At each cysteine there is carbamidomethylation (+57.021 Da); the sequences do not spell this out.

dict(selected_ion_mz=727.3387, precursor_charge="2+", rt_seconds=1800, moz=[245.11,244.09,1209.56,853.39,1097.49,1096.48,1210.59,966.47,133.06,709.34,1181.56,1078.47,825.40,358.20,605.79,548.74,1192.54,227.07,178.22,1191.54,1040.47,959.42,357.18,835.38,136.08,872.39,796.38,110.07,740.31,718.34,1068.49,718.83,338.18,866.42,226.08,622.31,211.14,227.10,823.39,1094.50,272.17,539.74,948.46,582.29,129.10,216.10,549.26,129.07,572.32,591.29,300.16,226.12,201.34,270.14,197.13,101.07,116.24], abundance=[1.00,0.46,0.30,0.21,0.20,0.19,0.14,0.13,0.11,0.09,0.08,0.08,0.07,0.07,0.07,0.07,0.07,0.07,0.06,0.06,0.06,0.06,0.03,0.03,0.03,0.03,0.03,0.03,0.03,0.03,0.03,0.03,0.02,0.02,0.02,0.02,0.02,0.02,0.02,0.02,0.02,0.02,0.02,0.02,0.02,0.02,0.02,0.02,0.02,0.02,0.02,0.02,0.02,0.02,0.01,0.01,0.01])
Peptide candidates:
- NELGSSFHSHLPE, probability 50%
- DQLGSSFHSHLPE, probability 40%
More than one peptide fits the precursor and some of the fragments.
Precursor neutral mass: 1452.663 Da
Ions assigned for the first candidate:
m/z 110.07: imm H
m/z 211.14: int(LP)
m/z 216.10: a2
m/z 226.08: b2-H2O
m/z 227.07: b2-NH3
m/z 227.10: y2-H2O
m/z 244.09: b2
m/z 245.11: y2
m/z 338.18: int(SHL)
m/z 357.18: b3
m/z 358.20: y3
m/z 539.74: b10-H2O++
m/z 548.74: b10++
m/z 549.26: y10++
m/z 582.29: y5
m/z 605.79: y11++
m/z 718.34: precursor-H2O++
m/z 718.83: precursor-NH3++
m/z 866.42: y7
m/z 872.39: b8
m/z 959.42: b9
m/z 1040.47: y9
m/z 1068.49: a10
m/z 1078.47: b10-H2O
m/z 1096.48: b10
m/z 1097.49: y10
m/z 1181.56: a11
m/z 1191.54: b11-H2O
m/z 1192.54: b11-NH3
m/z 1209.56: b11
m/z 1210.59: y11

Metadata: Conditions of this sample: run type: standard; material: synthetic tryptic peptide pool. The fragmentation method was HCD, and the measurements were made on Orbitrap Fusion ETD. These are synthetic peptides, not a digest.